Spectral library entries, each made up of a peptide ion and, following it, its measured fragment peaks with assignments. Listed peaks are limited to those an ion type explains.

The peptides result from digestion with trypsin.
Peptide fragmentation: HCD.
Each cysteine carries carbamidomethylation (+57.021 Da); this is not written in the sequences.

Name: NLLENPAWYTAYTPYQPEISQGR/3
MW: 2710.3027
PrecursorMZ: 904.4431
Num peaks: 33
159.091 5 imm W
200.139 17 a2
228.134 12 b2
233.128 11 int. PY-CO
261.123 10 int. PY
341.217 12 b3
357.176 4 int. LEN
389.181 18 int. PYQ
393.708 5 y7++
447.230 10 y4
448.732 6 y8-H2O++
470.260 5 b4
560.314 8 y5
584.302 3 b5
587.795 12 y10++
638.320 6 y11++
735.365 5 b7-NH3
752.392 5 b7
786.409 84 y7
897.442 6 y8-NH3
914.468 12 y8
921.446 5 b8-NH3
938.471 9 b8
1077.530 9 y9
1101.535 4 b9
1102.536 4 b9 13C
1157.561 3 y10-NH3
1174.582 100 y10
1255.610 4 b11-H2O
1256.607 4 b11-H2O 13C
1275.634 45 y11
1438.692 9 y12
1509.728 6 y13
Match confidence: almost certain

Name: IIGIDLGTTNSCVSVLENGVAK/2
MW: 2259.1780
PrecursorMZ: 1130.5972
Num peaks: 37
199.180 38 a2
218.150 15 y2
227.175 29 b2
284.197 65 b3
286.139 23 int. GID
369.286 21 a4
374.240 17 y4
397.281 9 b4
399.224 47 int. IGID
456.245 7 int. VLEN
484.313 16 a5
488.283 31 y5
494.297 12 b5-H2O
512.308 58 b5
597.396 8 a6
617.325 34 y6
625.392 9 b6
730.409 57 y7
765.451 8 b8-H2O
829.477 20 y8
916.509 72 y9
1015.576 25 y10
1122.092 8 p-NH3++
1175.607 32 y11
1262.638 47 y12
1344.675 9 b13
1359.656 10 y13-NH3
1376.680 51 y13
1460.705 10 y14-NH3
1477.727 65 y14
1578.775 39 y15
1617.787 14 y16-H2O
1618.778 19 y16-NH3
1635.796 100 y16
1748.878 30 y17
1846.888 9 y18-NH3
1863.905 46 y18
Match confidence: almost certain